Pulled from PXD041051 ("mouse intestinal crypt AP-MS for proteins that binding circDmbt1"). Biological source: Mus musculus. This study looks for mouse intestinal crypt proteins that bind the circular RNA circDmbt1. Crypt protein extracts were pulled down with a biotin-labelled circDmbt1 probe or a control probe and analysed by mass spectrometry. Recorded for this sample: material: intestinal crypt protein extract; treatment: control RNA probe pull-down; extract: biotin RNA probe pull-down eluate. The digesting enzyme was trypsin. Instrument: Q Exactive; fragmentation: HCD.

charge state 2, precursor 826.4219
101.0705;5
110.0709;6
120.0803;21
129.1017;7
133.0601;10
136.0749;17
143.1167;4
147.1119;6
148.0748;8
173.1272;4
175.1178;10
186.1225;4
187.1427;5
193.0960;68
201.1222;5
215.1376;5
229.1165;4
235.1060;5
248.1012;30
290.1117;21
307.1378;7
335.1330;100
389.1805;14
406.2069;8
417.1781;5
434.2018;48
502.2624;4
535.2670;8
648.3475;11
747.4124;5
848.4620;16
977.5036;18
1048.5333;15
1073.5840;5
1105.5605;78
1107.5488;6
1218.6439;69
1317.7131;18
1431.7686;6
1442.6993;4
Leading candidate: [+57.0215]-YNVLGAETVLTQMR
Confidence: outside chance, 35%
Measured neutral mass: 1650.829 Da
Annotation: {"y1": 175.1178, "y4": 535.2670, "y5": 648.3475, "y6": 747.4124, "y7": 848.4620, "y8": 977.5036, "y9": 1048.5333, "y10": 1105.5605, "y12": 1317.7131, "b2": 335.1330, "b3": 434.2018, "b3-NH3": 417.1781, "a1": 193.0960, "a2": 307.1378, "a3": 406.2069, "internal TV-CO": 173.1272, "internal LT-CO": 187.1427, "internal TV": 201.1222, "internal LT": 215.1376, "immonium Q": 101.0705, "immonium Y": 136.0749}